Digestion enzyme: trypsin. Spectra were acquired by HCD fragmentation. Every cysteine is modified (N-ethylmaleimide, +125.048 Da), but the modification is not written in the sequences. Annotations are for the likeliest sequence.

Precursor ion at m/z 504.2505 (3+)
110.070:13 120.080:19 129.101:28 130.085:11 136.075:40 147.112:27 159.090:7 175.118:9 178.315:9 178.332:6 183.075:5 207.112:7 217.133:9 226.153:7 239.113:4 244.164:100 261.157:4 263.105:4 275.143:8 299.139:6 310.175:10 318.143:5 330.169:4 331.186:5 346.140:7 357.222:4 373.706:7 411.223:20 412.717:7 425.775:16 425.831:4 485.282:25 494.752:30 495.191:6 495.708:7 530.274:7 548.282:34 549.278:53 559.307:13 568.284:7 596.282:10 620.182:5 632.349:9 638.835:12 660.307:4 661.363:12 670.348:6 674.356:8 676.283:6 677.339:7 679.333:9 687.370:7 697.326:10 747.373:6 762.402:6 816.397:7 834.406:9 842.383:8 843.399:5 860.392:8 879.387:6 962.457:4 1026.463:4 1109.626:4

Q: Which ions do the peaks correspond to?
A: 120.080 immonium F, 136.075 immonium Y, 175.118 y_1, 275.143 y_4²⁺, 357.222 b_3, 530.274 b_9²⁺, 549.278 y_4, 660.307 y_5-NH3, 677.339 y_5, 747.373 b_6, 816.397 b_7-H2O, 834.406 b_7, 860.392 y_7-H2O, 962.457 b_8

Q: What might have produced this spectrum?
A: RSLEFNSQPNYR (0.99)

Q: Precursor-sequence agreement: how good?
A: From the calculated m/z, 504.2514, an error of -1.8 ppm follows.

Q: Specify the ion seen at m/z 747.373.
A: m/z 747.373 is b_6: the first 6 residues (RSLEFN), charge 1+.